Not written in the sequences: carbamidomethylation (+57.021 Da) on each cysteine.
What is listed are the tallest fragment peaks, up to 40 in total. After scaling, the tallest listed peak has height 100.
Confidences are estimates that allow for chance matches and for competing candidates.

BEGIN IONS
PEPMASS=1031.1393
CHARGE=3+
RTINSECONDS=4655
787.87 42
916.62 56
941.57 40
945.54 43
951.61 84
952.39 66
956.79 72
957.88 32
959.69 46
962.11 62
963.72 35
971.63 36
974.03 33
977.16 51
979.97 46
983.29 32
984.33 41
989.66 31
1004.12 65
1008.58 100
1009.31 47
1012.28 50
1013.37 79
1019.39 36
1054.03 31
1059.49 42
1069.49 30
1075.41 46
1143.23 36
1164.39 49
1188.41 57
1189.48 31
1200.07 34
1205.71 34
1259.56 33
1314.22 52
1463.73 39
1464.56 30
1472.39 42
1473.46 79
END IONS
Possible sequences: {"M(ox)KEEEVEALLAGQEDSNGCIN(deam)YEAFVK picked at isotope +1": "low, 55%", "M(ox)KEEEVEALLAGQ(deam)EDSNGCINYEAFVK picked at isotope +1": "very low, 5%"}
Labelled peaks (first sequence): 916.62 is y16^2, 945.54 is b17^2, 974.03 is b18^2, 984.33 is y8, 1008.58 is y18^2, 1054.03 is b19^2, 1075.41 is b9, 1188.41 is b10, 1189.48 is b10 iso1, 1259.56 is b11, 1314.22 is b23^2, 1472.39 is y26^2 or b26^2

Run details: Proteolytic enzyme: trypsin. Fragmentation: CID. Fragment masses are of low resolution, good to about 0.5 m/z.